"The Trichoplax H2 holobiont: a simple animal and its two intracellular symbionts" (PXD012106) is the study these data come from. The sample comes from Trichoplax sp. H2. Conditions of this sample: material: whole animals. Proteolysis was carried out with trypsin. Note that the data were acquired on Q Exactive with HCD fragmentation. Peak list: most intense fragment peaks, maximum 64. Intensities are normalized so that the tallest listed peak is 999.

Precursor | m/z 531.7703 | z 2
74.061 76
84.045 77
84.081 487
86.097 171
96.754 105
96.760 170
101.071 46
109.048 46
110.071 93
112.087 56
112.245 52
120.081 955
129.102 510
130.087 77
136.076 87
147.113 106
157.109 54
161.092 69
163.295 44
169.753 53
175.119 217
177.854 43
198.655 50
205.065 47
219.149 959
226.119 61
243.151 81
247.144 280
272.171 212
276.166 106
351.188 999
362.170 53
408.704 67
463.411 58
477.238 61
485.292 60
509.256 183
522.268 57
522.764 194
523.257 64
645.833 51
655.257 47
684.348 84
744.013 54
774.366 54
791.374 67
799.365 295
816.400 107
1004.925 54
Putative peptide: FVDSEGRPR - confident, 98%
Mods: none | Molecular formula: C45H71N15O15 | Calculated mass: 1061.5254 Da | Matched intensity: 61% | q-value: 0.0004 | Neutral mass: 1061.526 Da | Order not fixed by the main ion series: F1-V2, S4-E5, G6-R7
Ion assignments: 84.045 (imm E-18), 112.087 (imm R-17), 120.081 (imm F), 157.109 (y1-18), 175.119 (y1), 219.149 (a2), 243.151 (y4^2), 247.144 (b2), 272.171 (y2), 351.188 (y6^2), 362.170 (b3), 408.704 (y7^2), 485.292 (y4), 522.764 (prec-18^2), 523.257 (prec-17^2), 684.348 (y6-17), 791.374 (b7), 799.365 (y7-17), 816.400 (y7)